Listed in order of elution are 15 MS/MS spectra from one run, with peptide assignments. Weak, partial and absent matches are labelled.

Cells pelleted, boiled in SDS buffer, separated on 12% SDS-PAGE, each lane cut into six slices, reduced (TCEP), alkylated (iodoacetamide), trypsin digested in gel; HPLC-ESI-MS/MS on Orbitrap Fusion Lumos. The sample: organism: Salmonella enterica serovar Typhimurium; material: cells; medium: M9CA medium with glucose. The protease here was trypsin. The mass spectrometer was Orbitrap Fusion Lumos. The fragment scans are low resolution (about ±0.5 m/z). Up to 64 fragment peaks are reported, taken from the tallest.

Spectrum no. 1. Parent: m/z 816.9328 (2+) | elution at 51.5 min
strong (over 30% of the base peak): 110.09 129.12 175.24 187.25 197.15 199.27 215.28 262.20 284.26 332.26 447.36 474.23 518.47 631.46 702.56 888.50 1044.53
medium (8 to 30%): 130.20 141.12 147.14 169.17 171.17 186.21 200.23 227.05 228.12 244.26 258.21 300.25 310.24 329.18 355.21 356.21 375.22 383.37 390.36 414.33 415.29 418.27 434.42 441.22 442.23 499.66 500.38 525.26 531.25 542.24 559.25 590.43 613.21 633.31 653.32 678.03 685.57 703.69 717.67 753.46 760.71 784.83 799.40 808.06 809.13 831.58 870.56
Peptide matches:
#1 ITLNM[+15.9949]GVGEAIADK[+57.0215]K - strong, 90%
Formula: C69H121N19O24S | Mass error: -2.6 ppm | Intensity explained: 47%
Peaks accounted for: y1-H2O (129.12) | y1 (147.14) | a2 (187.25) | b2-H2O (197.15) | b2 (215.28) | a3 (300.25) | b3-H2O (310.24) | y2 (332.26) | a4 (414.33) | b4 (442.23) | y3 (447.36) | y4-H2O (500.38) | y4 (518.47) | y5 (631.46) | y6 (702.56) | y6 isotope (703.69) | y14^2 (760.71) | prec-H2O^2 (808.06) | y7 (831.58) | y8-H2O (870.56) | y8 (888.50) | y10 (1044.53)

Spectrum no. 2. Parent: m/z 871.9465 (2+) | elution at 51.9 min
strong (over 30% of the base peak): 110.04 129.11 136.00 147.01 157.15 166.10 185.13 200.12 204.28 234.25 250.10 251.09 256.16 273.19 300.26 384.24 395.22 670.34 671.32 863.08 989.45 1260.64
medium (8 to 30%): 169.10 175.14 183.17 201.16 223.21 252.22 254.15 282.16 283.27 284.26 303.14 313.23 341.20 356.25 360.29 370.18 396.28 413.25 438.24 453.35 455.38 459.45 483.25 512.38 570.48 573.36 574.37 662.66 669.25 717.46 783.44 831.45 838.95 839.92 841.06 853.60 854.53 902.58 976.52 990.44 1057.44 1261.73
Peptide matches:
#1 AIAQVGTISANSD[-18.0106]ETVGK - very weak, 35%
#2 AIAQVGTISANS[-18.0106]DETVGK - very weak, 20%
#3 AIAQVGTISANSDET[-18.0106]VGK - very weak, 15%
#4 AIAQVGTISANSDE[-18.0106]TVGK - very weak, 15%
Peaks accounted for (first sequence): y1-H2O (129.11) | y1 (147.01) | a2 (157.15) | b2 (185.13) | y2 (204.28) | b3 (256.16) | y3 (303.14) | a4 (356.25) | b4 (384.24) | a5 (455.38) | b5 (483.25) | a6 (512.38) | y7 (717.46) | y8 (831.45) | prec-H2O^2 (863.08) | y10 (989.45) | y10 isotope (990.44) | y13 (1260.64) | y13 isotope (1261.73)

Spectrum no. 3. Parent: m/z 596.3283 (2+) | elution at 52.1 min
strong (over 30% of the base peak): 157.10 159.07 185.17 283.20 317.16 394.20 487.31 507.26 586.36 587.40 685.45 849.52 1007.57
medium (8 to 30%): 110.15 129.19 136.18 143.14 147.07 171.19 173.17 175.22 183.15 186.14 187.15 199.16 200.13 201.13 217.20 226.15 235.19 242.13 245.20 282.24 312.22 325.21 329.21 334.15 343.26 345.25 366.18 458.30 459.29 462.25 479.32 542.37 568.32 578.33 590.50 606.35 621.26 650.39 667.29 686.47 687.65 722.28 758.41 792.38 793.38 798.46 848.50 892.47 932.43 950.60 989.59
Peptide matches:
#1 QGPQ[-17.0265]IVVGTPGR - strong, 90%
Formula: C52H86N16O16 | Mass error: +1.1 ppm | Intensity explained: 44%
Peaks accounted for: y1-H2O (157.10) | y1 (175.22) | b2 (186.14) | b3 (283.20) | y3-NH3 (312.22) | y3 (329.21) | y7^2 (343.26) | a4 (366.18) | b4 (394.20) | a5 (479.32) | y5 (487.31) | b5 (507.26) | y6-H2O (568.32) | a6 (578.33) | y6 (586.36) | b6 (606.35) | y7 (685.45) | y7 isotope (686.47) | y8 (798.46) | y9-NH3 (892.47) | y10-NH3 or a11 (989.59)

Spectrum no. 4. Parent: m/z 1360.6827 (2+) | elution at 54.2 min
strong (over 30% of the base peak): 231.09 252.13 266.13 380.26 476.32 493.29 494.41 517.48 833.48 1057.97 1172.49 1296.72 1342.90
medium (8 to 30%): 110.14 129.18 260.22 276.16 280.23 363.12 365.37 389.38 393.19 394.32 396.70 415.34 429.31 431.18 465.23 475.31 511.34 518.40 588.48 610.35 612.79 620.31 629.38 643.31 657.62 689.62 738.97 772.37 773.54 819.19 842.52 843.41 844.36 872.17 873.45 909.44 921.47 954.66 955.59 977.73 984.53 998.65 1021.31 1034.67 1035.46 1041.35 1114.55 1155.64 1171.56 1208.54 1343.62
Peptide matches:
#1 KHNLPHN[+0.9840]SLNFVFHGGSGSTAQEIK - weak, 45%
#2 KHNLPHNSLNFVFHGGSGSTAQEIK selected as M+1 - very weak, 25%
Peaks accounted for (first sequence): H immonium (110.14) | y1-H2O (129.18) | y2 (260.22) | b2 (266.13) | b3-NH3 (363.12) | b3 (380.26) | y3 (389.38) | b4-H2O (475.31) | b4-NH3 (476.32) | b4 (493.29) | b4 isotope (494.41) | y4 (517.48) | y4 isotope (518.40) | y5 (588.48) | y8 (833.48) | b7 (842.52) | y11 (1034.67) | y21^2 (1114.55) | y12 (1171.56) | y24^2 (1296.72)

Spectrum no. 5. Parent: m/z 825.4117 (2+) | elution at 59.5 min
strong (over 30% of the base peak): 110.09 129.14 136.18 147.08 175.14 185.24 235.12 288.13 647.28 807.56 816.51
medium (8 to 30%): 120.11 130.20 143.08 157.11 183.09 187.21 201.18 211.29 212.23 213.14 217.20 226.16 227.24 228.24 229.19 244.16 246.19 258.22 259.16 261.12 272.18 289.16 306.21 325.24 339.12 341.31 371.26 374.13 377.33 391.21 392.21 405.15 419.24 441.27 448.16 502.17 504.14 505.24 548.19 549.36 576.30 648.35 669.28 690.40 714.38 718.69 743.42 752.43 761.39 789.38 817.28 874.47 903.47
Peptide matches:
#1 FSAVLEQGAVAAGGDEK selected as M+1 - moderate, 75%
#2 FSAVLER[+0.9840]GAAAAGGDEK - very weak, 10%
Peaks accounted for (first sequence): y1-H2O (129.14) | y1 (147.08) | b2-H2O (217.20) | b2 (235.12) | b3-H2O (288.13) | b3 (306.21) | a4 (377.33) | y3 (391.21) | b4 (405.15) | y4 (448.16) | y5 (505.24) | y6 (576.30) | y7 (647.28) | y10 (874.47) | b9 (903.47)

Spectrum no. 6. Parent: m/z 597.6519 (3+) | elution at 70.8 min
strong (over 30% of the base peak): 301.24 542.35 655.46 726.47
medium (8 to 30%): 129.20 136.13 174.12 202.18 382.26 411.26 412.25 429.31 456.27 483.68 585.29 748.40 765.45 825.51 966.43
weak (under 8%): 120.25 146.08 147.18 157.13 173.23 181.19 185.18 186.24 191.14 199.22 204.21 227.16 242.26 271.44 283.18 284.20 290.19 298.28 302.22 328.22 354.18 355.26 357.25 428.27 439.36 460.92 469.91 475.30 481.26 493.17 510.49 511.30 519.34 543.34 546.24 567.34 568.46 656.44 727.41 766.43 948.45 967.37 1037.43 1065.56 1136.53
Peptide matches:
#1 GKGNVEYW[+31.9898]VALIQPGK - strong, 90%
Formula: C82H127N21O24 | Mass error: -1.3 ppm | Intensity explained: 66%
Peaks accounted for: y1-H2O (129.20) | Y immonium (136.13) | y2 (204.21) | y3-H2O (283.18) | y3 (301.24) | y6^2 (328.22) | b4 (357.25) | y4-H2O (411.26) | y4-NH3 (412.25) | a5 (428.27) | y4 (429.31) | b5 (456.27) | b8^2 (483.68) | y5 (542.35) | y5 isotope (543.34) | b6-H2O (567.34) | b6 (585.29) | y6 (655.46) | y6 isotope (656.44) | y7 (726.47) | y7 isotope (727.41) | b7 (748.40) | y8 (825.51) | b8-H2O (948.45) | b8 (966.43) | b8 isotope (967.37) | b9 (1065.56) | b10 (1136.53)

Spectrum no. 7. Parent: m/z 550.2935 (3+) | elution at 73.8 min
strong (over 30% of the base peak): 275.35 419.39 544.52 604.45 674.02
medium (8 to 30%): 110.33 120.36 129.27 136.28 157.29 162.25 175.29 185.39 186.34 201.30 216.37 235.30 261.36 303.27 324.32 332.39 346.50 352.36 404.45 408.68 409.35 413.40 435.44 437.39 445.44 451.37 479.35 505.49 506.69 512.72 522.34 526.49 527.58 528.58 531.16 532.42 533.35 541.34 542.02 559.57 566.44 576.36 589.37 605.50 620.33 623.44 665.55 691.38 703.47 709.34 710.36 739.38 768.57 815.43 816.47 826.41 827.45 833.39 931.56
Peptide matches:
#1 [+26.0157]-IYTNAEDLVGKPFR - strong, 85%
Mass error: -2.1 ppm | Intensity explained: 45%
Peaks accounted for: Y immonium (136.28) | y1 (175.29) | a2 (275.35) | b2 (303.27) | y3 (419.39) | y9^2 (531.16) | prec-H2O^3 (544.52) | y10^2 (566.44) | b5 (589.37) | y5 (604.45) | y5 isotope (605.50) | y11^2 (623.44) | y12^2 (674.02) | y6 (703.47) | b7-H2O (815.43) | b7 (833.39) | y8 (931.56)

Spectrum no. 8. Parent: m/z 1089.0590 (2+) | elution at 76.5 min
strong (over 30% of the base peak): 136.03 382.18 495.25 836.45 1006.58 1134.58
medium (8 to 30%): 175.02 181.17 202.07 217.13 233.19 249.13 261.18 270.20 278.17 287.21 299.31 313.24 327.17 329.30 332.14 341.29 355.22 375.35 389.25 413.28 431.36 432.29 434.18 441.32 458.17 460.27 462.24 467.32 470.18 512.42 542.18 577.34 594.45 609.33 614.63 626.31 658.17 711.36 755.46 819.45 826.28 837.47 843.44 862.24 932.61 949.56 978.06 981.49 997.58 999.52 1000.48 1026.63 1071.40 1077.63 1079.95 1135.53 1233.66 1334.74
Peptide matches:
#1 YW[+31.9898]LYNATVGAGLPINHTVR - strong, 90%
Formula: C100H149N27O28 | Mass error: -1.4 ppm | Intensity explained: 54%
Peaks accounted for: y1 (175.02) | y3 (375.35) | b2 (382.18) | b3 (495.25) | y4 (512.42) | y5-NH3 (609.33) | y5 (626.31) | b4 (658.17) | y7-NH3 (819.45) | b6-NH3 (826.28) | y7 (836.45) | y7 isotope (837.47) | b6 (843.44) | y8 (949.56) | y9 (1006.58) | y10 (1077.63) | prec-H2O^2 (1079.95) | y11 (1134.58) | y11 isotope (1135.53) | y12 (1233.66) | y13 (1334.74)

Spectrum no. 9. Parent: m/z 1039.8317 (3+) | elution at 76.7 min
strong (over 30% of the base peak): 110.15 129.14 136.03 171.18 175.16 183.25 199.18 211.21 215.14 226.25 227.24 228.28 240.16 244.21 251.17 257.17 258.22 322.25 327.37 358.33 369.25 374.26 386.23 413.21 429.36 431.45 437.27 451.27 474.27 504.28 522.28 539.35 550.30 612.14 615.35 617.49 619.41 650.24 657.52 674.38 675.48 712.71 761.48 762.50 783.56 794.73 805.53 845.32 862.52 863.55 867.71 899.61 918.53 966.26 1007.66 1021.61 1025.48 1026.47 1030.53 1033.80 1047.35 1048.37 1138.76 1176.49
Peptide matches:
#1 ASPEHQPEAMN[+0.9840]AEDPLFILYTSGSTGKPK selected as M+1 - strong, 85%
Formula: C137H210N34O47S | Intensity explained: 31%
Peaks accounted for: H immonium (110.15) | Y immonium (136.03) | y2-H2O (226.25) | a3 (228.28) | y2 (244.21) | b7^2 (374.26) | y4 (429.36) | b9^2 (474.27) | b5 (522.28) | y6 (617.49) | b6 (650.24) | y7 (674.38) | y8 (761.48) | y9 (862.52) | y9 isotope (863.55) | y10 (1025.48) | prec-H2O^3 (1033.80) | y11 (1138.76)

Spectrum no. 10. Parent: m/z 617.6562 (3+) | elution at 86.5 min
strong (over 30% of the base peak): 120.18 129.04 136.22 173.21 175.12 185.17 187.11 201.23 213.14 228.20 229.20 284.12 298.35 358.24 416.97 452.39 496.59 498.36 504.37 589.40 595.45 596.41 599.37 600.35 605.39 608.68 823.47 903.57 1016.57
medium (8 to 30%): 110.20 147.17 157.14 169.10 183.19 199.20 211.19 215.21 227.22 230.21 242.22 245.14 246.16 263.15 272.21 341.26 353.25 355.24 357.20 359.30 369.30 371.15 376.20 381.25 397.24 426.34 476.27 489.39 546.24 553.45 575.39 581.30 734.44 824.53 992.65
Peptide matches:
#1 EADETAELPADLPPLLR selected as M+1 - very strong, 99%
Formula: C81H132N20O29 | Intensity explained: 22%
Peaks accounted for: y1-H2O (157.14) | a2 (173.21) | y1 (175.12) | b2-H2O (183.19) | b2 or y3^2 (201.23) | y9^2 (496.59) | y4 (498.36) | b5 (546.24) | y5 (595.45) | y5 isotope (596.41) | y7 (823.47) | y7 isotope (824.53)

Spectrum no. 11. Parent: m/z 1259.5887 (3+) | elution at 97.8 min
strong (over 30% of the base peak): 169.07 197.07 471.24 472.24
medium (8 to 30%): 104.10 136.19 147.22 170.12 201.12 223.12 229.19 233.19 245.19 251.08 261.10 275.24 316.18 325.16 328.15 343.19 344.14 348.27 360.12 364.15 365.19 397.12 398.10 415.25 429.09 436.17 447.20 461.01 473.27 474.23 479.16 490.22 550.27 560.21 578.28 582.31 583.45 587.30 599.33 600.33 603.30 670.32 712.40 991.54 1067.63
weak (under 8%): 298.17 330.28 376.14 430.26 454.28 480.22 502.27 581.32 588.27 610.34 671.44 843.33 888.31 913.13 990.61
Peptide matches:
#1 YSMPVPMM[+15.9949]NIINGGEHADNNVDIQ[+0.9840]EFMIQPVGAK - very weak, 35%
#2 YSMPVPM[+15.9949]MNIINGGEHADNNVDIQ[+0.9840]EFMIQPVGAK - very weak, 35%
#3 YSMPVPMMNIINGGEHADNNVDIQEFM[+15.9949]IQPVGAK selected as M+1 - very weak, 10%
Peaks accounted for (first sequence): M immonium (104.10) | y1 (147.22) | y2-NH3 (201.12) | a2 (223.12) | b2 (251.08) | y3 (275.24) | b3-H2O (364.15) | y5-NH3 (454.28) | y5 (471.24) | y5 isotope (472.24) | b4 (479.16) | a5 (550.27) | b5-H2O or y10^2 (560.21) | b5 (578.28) | y6-H2O (581.32) | y6-NH3 (582.31) | y6-NH3 isotope (583.45) | y6 (599.33) | y6 isotope (600.33) | y7 (712.40) | y8 (843.33) | y9 (990.61)

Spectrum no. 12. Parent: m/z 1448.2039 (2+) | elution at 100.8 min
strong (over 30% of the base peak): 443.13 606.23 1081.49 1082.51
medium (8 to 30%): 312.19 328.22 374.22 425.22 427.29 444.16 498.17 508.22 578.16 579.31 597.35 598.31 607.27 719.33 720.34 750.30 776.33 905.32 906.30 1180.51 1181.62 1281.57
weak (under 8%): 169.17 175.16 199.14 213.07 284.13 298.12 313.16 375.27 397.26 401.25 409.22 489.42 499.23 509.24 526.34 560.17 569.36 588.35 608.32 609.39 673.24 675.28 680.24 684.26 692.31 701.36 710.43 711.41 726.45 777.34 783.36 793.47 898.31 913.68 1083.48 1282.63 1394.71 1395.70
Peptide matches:
#1 [+26.0157]-TAEDYLGEPVTEAVITVPAYFNDAQR - strong, 90%
Mass error: -1.4 ppm | Intensity explained: 67%
Peaks accounted for: y1 (175.16) | b2 (199.14) | b3 (328.22) | y3 (374.22) | y3 isotope (375.27) | b4-H2O (425.22) | b4 (443.13) | b4 isotope (444.16) | a5 (578.16) | b5-H2O (588.35) | b5 (606.23) | b5 isotope (607.27) | b6-H2O (701.36) | b6 (719.33) | b6 isotope (720.34) | y6 (750.30) | b7 (776.33) | b7 isotope (777.34) | b8 (905.32) | b8 isotope (906.30) | y9 (1081.49) | y9 isotope (1082.51) | y10 (1180.51) | y11 (1281.57) | y11 isotope (1282.63) | y12 (1394.71) | y12 isotope (1395.70)

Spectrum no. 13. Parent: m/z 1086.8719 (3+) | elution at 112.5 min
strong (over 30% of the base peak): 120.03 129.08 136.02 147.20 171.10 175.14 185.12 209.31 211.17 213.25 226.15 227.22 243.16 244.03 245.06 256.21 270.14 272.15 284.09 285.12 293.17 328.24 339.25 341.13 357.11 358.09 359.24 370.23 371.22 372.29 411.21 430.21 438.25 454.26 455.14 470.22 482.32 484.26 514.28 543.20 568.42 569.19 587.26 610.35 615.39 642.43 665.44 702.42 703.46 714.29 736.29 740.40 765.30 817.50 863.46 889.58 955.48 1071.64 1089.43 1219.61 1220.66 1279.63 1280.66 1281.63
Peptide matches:
#1 KGVVAC[+57.0215]SAGNHAQ[+0.9840]GVSLSC[+57.0215]AM[+15.9949]LGIDGKVVMPK - very weak, 20%
#2 KGVVAC[+57.0215]SAGN[+0.9840]HAQGVSLSC[+57.0215]AM[+15.9949]LGIDGKVVMPK - very weak, 15%
#3 KGVVAC[+57.0215]SAGNHAQ[+0.9840]GVSLSC[+57.0215]AMLGIDGKVVM[+15.9949]PK - very weak, 10%
Peaks accounted for (first sequence): y1-H2O (129.08) | y1 (147.20) | y2-H2O (226.15) | y2 (244.03) | y3-H2O (357.11) | b5 (455.14) | b6 (615.39) | b7 (702.42) | y7-H2O (740.40) | y21^2 (1089.43) | b26^2 or y25^2 (1279.63)

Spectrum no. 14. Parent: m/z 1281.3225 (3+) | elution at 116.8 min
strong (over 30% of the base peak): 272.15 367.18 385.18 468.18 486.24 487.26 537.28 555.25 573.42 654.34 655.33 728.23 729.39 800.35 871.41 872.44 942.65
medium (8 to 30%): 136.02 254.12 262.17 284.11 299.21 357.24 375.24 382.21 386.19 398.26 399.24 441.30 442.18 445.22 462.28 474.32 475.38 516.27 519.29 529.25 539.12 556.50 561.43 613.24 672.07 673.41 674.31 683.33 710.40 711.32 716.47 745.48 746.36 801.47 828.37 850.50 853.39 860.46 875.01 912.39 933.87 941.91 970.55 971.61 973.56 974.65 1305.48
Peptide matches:
#1 [+26.0157]-TGSITSVQAVYVPADDLTDPSPATTFAHLDATVVLSR - strong, 90%
Mass error: +0.9 ppm | Intensity explained: 54%
Peaks accounted for: Y immonium (136.02) | b3-H2O (254.12) | y2 (262.17) | b3 (272.15) | y3-H2O or a4 (357.24) | b4-H2O (367.18) | y3 (375.24) | b4 (385.18) | b4 isotope (386.19) | b5-H2O (468.18) | y4 (474.32) | b5 (486.24) | b6-H2O (555.25) | y5 (573.42) | b7-H2O (654.34) | b7-H2O isotope (655.33) | y6 (674.31) | y7 (745.48) | b8 (800.35) | b8 isotope (801.47) | b9-H2O (853.39) | y8 (860.46) | b9 (871.41) | b9 isotope (872.44) | y18^2 (941.91) | b10 (970.55) | b10 isotope (971.61) | y9 (973.56) | y9 isotope (974.65)

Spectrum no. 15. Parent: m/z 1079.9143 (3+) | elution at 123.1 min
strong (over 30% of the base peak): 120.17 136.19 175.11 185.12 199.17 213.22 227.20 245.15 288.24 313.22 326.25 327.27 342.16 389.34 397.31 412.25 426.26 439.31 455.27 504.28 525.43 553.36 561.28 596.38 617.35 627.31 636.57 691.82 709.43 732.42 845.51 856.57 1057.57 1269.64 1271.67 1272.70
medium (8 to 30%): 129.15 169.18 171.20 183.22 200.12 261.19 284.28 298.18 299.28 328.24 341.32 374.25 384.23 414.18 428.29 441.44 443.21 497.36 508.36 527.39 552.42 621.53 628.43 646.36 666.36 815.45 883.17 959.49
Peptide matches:
#1 VLLAQALFSNPDILLLDEPTN[+0.9840]NLDIDTIR - weak, 60%
#2 VLLAQALFSNPDILLLDEPTNNLDIDTIR selected as M+1 - very weak, 15%
#3 VLLAQALFSNPDILLLDEPTNN[+0.9840]LDIDTIR - very weak, 10%
Peaks accounted for (first sequence): F immonium (120.17) | y1 (175.11) | a2 (185.12) | b2 (213.22) | y2 (288.24) | a3 (298.18) | b3 (326.25) | y3 (389.34) | b4 (397.31) | a5 (497.36) | y4 (504.28) | b5-NH3 (508.36) | b5 (525.43) | b6 (596.38) | y5 (617.35) | b7 (709.43) | y6 (732.42) | y14^2 (815.45) | y7 (845.51) | b8 (856.57) | y8 (959.49) | b10 (1057.57) | b12 (1269.64) | y11 (1272.70)